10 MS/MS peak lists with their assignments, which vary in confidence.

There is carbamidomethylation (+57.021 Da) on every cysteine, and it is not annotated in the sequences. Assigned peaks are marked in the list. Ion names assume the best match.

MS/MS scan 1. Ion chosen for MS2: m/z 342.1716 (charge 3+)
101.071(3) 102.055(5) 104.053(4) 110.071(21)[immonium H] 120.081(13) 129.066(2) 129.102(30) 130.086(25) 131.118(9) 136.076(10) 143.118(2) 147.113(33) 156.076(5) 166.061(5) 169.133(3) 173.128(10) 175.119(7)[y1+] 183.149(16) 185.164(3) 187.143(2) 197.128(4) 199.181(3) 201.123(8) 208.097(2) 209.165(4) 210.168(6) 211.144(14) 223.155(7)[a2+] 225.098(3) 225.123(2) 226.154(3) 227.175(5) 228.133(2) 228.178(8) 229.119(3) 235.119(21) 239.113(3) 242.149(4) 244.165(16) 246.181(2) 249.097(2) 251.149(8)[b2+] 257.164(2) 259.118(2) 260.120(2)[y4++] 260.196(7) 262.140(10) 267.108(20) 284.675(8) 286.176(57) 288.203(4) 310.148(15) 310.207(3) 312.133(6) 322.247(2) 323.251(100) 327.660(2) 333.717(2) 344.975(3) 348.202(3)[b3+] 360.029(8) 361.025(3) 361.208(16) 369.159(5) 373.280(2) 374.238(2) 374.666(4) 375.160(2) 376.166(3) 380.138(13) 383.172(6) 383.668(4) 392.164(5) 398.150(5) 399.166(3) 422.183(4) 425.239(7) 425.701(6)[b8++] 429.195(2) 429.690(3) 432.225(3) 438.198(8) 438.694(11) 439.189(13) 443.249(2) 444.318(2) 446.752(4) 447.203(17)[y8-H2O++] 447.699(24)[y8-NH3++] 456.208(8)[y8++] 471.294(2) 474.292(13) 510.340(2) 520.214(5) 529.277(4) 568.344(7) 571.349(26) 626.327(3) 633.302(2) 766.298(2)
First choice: LHPGTSCPR
ID confidence: 0.45

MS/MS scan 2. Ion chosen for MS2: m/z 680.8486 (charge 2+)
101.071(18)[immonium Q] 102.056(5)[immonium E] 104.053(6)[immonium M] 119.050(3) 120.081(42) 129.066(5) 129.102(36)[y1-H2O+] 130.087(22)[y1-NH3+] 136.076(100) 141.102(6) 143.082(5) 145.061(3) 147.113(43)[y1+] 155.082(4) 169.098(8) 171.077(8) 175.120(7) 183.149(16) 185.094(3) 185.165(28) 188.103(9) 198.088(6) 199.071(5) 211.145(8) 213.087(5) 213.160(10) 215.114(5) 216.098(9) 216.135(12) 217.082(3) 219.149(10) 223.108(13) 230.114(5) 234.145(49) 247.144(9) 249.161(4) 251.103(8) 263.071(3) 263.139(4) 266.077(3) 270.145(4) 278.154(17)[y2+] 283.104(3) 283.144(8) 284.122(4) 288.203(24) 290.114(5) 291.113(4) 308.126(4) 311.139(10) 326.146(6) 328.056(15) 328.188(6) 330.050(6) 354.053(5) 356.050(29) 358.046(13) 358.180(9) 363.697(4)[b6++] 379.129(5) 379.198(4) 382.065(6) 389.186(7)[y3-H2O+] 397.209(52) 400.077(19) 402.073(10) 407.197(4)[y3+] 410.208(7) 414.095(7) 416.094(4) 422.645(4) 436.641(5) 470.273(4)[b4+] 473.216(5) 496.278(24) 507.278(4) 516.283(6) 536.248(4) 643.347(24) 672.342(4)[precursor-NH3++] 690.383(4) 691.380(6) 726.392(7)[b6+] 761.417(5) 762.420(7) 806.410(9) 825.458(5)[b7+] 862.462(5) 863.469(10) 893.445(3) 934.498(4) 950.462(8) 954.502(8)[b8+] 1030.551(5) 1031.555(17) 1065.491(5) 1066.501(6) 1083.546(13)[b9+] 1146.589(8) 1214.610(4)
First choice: RALEQQVEEMK
ID confidence: 0.90
Formula: C56H97N17O20S
Protein match: Myosin-9 (MYH9, P35579)

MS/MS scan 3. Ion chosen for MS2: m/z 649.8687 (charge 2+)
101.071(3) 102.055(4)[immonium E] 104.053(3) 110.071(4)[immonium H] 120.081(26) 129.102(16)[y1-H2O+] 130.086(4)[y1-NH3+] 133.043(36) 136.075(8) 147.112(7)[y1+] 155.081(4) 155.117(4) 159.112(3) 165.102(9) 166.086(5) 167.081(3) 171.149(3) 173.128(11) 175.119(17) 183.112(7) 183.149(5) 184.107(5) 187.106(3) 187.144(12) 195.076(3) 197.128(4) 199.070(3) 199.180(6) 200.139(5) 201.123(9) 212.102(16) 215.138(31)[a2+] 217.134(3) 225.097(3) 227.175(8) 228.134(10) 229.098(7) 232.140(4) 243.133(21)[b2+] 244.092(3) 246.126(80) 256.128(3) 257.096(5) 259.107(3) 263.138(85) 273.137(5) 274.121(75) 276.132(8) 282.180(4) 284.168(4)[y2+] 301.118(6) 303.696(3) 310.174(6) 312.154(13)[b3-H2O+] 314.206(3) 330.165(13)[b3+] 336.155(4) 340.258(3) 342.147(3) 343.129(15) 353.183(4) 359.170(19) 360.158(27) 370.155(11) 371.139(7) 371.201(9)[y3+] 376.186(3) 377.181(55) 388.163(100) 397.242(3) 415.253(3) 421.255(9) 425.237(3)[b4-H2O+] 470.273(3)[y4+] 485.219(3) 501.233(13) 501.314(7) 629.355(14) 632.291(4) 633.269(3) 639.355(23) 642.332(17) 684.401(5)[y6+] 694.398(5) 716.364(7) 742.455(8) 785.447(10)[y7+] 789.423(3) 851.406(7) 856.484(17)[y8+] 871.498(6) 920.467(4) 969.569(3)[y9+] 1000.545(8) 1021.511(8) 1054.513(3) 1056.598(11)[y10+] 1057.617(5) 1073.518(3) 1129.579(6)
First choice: LESIATTLVSHK
ID confidence: 0.90
Formula: C57H99N15O19
Protein match: Rabankyrin-5 (ANKFY1, Q9P2R3)

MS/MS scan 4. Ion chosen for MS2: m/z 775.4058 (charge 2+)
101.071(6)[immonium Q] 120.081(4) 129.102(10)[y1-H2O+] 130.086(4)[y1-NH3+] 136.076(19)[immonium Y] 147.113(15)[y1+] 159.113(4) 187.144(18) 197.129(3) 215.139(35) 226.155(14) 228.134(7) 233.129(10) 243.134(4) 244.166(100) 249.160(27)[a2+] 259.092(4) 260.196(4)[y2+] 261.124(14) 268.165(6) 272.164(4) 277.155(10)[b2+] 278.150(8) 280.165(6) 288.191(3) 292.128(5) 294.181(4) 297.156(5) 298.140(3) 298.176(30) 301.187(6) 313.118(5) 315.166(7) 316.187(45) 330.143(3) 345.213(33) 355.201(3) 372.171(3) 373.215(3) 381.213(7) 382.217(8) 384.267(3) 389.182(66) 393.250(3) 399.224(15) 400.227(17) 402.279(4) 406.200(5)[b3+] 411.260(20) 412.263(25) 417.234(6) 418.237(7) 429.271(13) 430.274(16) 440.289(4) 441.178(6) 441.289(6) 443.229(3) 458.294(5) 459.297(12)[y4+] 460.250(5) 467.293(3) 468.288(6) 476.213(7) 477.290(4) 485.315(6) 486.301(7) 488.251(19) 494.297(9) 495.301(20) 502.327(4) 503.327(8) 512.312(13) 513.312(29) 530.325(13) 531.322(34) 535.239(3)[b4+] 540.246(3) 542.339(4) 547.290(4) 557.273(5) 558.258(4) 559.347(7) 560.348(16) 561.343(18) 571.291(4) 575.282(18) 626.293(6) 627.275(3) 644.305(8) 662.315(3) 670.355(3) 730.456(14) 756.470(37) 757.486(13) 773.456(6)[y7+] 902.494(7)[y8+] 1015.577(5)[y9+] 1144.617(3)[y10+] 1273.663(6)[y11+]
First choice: YIEELESQVAQLK
ID confidence: 0.90
Formula: C69H112N16O24
Protein match: ORC ubiquitin ligase 1 (OBI1, Q5W0B1)

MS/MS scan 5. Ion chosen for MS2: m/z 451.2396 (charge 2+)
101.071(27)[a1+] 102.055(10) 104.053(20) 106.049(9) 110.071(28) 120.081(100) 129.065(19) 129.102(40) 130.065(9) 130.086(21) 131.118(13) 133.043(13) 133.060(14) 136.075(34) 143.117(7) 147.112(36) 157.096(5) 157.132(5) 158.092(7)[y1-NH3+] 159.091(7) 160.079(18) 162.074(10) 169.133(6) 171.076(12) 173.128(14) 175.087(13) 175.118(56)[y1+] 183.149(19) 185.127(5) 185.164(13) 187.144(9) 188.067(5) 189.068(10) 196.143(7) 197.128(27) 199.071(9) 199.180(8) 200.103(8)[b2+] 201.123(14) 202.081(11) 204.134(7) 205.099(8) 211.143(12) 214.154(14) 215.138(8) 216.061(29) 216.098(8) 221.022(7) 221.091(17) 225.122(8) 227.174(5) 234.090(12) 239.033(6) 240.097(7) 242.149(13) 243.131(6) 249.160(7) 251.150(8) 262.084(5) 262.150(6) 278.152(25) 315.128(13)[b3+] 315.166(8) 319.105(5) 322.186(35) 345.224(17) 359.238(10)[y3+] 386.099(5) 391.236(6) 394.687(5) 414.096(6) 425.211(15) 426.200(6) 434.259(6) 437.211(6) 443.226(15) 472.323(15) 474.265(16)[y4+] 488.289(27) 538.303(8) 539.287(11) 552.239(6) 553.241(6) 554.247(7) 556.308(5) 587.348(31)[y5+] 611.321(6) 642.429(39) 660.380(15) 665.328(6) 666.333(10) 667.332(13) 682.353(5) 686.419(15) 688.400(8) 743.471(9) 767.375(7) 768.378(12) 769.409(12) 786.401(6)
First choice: QADLDLAR
ID confidence: 0.90
Formula: C37H64N12O14

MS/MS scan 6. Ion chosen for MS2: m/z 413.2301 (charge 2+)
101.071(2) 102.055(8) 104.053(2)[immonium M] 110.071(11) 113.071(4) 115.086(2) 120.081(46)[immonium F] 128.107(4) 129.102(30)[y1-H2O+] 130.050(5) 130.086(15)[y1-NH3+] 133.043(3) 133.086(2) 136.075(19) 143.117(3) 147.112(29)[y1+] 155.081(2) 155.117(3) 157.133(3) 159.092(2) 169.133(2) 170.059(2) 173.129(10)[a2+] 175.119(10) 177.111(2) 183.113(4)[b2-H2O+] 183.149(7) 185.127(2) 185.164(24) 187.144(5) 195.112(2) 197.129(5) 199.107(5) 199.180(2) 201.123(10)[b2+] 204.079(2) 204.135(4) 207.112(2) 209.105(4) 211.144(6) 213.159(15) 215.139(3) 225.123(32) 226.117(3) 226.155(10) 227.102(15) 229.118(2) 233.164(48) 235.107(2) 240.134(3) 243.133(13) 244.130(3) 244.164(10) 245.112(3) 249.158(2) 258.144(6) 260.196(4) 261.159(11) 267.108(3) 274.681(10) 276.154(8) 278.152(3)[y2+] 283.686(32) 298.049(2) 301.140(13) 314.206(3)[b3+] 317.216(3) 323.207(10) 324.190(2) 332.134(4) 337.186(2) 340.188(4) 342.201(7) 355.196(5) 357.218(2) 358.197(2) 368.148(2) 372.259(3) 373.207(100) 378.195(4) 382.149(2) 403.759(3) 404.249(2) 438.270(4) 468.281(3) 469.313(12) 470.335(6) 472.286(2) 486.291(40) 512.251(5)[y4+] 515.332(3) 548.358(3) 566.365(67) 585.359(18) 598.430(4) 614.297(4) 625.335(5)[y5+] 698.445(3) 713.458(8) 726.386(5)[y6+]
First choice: VTISFMK
ID confidence: 0.98
Formula: C38H64N8O10S
Protein match: Serine/threonine-protein phosphatase 5 (PPP5C, P53041)

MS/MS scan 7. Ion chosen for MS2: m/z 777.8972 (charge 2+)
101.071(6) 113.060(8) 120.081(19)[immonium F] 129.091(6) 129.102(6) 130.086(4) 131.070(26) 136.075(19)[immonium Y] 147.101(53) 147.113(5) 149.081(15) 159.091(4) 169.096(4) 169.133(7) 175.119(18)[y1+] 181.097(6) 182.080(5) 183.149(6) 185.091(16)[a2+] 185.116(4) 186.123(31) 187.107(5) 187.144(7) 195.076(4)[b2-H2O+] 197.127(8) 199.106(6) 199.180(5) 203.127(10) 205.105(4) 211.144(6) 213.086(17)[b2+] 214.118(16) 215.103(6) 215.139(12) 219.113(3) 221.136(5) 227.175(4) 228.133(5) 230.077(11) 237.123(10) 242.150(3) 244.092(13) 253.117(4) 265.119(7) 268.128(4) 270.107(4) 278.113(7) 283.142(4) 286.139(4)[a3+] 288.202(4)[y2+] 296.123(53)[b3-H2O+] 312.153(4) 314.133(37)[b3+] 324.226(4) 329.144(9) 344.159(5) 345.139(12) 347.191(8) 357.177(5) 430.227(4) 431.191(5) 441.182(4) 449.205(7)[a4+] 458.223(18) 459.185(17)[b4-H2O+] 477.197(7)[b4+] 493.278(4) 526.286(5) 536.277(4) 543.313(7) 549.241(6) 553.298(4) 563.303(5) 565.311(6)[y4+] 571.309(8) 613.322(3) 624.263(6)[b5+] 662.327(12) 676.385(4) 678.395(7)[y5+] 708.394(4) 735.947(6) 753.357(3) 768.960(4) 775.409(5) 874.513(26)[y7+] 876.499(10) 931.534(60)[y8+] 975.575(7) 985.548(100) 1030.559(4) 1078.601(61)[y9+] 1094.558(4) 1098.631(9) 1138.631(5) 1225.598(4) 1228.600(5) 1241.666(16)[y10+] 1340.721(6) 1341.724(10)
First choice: DPTYFGPVLNYLR
ID confidence: 0.90
Formula: C74H107N17O20
Protein match: BTB/POZ domain-containing protein KCTD5 (KCTD5, Q9NXV2)

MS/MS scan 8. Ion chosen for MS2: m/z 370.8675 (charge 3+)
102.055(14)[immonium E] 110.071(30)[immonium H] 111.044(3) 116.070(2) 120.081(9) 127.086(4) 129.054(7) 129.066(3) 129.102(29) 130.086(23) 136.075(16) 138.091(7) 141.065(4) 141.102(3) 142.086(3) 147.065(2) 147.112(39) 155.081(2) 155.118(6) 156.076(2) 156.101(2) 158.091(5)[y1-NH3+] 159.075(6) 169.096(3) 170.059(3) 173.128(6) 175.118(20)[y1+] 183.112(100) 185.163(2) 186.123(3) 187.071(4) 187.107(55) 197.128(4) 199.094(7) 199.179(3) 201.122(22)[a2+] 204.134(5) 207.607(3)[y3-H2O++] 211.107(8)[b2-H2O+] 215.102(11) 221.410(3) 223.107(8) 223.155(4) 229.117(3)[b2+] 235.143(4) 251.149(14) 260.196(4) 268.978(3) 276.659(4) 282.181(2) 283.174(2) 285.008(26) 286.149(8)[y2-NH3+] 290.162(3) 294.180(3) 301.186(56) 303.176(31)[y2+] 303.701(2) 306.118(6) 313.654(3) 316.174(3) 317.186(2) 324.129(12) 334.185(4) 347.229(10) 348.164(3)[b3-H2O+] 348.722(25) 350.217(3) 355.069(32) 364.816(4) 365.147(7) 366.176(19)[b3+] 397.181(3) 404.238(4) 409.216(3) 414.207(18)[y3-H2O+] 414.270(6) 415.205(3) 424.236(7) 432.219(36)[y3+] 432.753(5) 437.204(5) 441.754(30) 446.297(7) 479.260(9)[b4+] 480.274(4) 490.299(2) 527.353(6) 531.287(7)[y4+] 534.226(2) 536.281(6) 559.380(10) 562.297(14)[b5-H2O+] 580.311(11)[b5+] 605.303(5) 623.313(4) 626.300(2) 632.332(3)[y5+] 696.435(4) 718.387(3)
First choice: DIHLTVEQR
ID confidence: 0.99
Formula: C47H79N15O16
Protein match: 2'-5'-oligoadenylate synthase-like protein (OASL, Q15646)

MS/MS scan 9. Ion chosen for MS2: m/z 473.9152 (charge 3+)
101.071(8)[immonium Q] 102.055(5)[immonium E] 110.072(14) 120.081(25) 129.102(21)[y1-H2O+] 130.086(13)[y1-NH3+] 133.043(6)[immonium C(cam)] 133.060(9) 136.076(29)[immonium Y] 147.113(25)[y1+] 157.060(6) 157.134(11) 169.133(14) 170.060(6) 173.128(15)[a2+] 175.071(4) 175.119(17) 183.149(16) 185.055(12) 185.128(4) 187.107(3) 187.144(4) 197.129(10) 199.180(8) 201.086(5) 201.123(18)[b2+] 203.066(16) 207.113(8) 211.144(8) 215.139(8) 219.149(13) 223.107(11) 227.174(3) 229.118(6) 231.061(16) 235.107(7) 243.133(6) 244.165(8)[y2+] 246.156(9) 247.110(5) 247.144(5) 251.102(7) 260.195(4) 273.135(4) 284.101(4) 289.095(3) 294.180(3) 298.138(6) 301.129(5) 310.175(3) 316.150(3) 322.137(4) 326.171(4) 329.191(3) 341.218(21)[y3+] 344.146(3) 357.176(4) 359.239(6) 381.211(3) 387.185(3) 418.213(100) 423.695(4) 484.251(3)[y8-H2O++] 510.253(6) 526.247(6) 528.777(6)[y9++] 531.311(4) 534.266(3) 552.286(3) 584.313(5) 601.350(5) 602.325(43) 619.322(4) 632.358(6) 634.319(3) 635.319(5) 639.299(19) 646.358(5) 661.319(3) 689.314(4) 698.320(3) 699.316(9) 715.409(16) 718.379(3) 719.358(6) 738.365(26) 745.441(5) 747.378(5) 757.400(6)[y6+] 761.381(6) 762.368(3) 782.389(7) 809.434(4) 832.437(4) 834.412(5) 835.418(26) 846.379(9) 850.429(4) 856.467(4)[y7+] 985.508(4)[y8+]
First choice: LSYAEVCQKPPK
ID confidence: 0.99
Formula: C63H102N16O19S
Protein match: La-related protein 4 (LARP4, Q71RC2)

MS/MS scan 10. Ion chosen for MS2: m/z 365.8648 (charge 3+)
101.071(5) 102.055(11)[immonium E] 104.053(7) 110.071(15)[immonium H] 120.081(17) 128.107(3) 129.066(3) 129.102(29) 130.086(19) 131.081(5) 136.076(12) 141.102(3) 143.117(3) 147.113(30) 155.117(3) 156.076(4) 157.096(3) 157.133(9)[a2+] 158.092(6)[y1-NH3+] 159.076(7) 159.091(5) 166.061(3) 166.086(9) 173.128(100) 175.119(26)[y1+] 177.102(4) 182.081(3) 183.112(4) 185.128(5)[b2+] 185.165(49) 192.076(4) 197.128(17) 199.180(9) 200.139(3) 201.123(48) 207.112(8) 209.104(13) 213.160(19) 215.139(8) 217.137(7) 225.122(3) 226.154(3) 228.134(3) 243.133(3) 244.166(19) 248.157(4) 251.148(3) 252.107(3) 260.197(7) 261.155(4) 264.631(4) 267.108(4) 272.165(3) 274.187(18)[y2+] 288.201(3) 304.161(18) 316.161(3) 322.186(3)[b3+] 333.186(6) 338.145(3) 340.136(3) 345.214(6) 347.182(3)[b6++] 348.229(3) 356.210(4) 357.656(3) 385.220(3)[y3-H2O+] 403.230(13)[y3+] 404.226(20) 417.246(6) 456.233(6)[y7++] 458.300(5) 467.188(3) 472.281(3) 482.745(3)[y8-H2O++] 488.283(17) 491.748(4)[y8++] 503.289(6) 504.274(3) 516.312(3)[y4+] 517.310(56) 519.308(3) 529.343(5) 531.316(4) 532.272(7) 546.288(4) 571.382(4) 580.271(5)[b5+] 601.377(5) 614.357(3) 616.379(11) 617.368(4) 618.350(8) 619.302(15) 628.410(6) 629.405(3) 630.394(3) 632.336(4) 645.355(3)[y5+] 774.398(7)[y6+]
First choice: LAHEELEVR
ID confidence: 0.90
Formula: C47H78N14O16
Protein match: Unconventional myosin-Vb (MYO5B, Q9ULV0)

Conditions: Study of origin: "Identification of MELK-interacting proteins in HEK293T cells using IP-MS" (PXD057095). Species: Homo sapiens. Sample conditions: strain: HEK293T; material: cell lysate; extract: anti-FLAG immunoprecipitate, 3×FLAG peptide eluate; time: 48 h after transfection. Enzyme used for proteolysis: trypsin. Instrument: Q Exactive HF (fragmentation by HCD).